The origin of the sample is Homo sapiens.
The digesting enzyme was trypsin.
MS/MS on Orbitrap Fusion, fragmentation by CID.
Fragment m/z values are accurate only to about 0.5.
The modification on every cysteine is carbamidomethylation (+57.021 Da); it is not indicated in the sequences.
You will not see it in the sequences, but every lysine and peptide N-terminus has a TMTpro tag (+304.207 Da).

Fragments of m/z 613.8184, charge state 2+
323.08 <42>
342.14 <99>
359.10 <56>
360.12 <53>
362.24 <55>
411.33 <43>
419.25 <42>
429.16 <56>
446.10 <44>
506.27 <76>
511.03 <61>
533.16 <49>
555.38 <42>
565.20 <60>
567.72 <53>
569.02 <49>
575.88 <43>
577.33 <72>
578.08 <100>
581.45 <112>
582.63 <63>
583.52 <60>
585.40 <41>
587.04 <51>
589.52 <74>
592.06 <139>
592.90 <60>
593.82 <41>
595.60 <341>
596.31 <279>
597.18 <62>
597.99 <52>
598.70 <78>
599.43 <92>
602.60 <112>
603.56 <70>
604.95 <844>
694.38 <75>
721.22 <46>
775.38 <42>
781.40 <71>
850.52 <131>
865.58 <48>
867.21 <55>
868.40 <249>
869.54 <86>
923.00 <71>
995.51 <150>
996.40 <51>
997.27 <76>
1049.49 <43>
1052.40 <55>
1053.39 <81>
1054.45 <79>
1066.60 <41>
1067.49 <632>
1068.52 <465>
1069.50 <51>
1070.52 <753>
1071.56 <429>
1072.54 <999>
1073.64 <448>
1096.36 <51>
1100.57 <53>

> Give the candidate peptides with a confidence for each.
GGSTSSSPSR - 0.99

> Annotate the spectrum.
- 342.14: y3-NH3
- 359.10: y3
- 362.24: b1
- 419.25: b2
- 429.16: y4-NH3
- 446.10: y4
- 506.27: b3
- 533.16: y5
- 604.95: precursor-H2O^2+
- 694.38: b5
- 721.22: y7
- 781.40: b6
- 850.52: b7-H2O
- 868.40: b7
- 869.54: b7 isotope
- 1052.40: b9

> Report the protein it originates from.
Delta(14)-sterol reductase LBR (LBR, Q14739), residues 65 to 74.